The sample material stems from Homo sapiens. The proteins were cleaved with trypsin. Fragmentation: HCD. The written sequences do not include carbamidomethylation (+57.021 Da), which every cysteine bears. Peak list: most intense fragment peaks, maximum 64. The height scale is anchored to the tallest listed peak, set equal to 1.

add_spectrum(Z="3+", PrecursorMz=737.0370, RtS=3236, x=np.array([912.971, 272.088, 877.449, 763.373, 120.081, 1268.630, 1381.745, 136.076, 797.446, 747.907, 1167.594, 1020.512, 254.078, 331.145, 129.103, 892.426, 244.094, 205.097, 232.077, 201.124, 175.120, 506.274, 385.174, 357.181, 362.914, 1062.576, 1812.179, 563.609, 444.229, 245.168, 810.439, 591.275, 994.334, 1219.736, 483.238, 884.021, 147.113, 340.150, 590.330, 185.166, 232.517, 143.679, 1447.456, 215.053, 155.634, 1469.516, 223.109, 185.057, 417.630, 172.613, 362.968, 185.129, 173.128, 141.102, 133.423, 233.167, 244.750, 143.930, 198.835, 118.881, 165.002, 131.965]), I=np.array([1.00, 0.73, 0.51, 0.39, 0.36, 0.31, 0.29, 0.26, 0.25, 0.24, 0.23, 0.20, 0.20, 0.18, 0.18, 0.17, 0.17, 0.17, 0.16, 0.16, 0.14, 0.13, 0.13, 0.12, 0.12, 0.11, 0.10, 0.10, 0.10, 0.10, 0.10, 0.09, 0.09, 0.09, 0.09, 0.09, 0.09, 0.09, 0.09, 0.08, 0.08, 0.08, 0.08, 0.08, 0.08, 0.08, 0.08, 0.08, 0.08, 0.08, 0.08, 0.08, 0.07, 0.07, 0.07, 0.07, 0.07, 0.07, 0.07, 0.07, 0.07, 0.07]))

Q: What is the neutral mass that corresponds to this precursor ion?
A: A neutral mass of 2208.089 Da follows from (m/z − 1.00728) × 3.

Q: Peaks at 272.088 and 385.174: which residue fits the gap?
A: Observed difference: 113.086. Matching residue: leucine or isoleucine (L/I). Residue mass: 113.084.

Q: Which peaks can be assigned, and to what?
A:
912.971 → y16++
272.088 → b2
877.449 → y15++
763.373 → y7
120.081 → imm(F)
1268.630 → y11
797.446 → y14++
747.907 → y13++
1167.594 → y10
1020.512 → y9
254.078 → b2-H2O
331.145 → internal ACV
892.426 → y8
244.094 → a2
205.097 → internal FG
232.077 → internal AC
175.120 → y1
385.174 → b3
357.181 → a3
444.229 → y4-H2O
223.109 → y4-NH3++
185.129 → internal IA

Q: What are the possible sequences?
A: [+42.0106]-DNIACVILTFKEPFGTEGR - 99%

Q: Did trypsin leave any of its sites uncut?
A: Cleavage was missed after K11, for a total of 1.

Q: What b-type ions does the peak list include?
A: b2 and b3.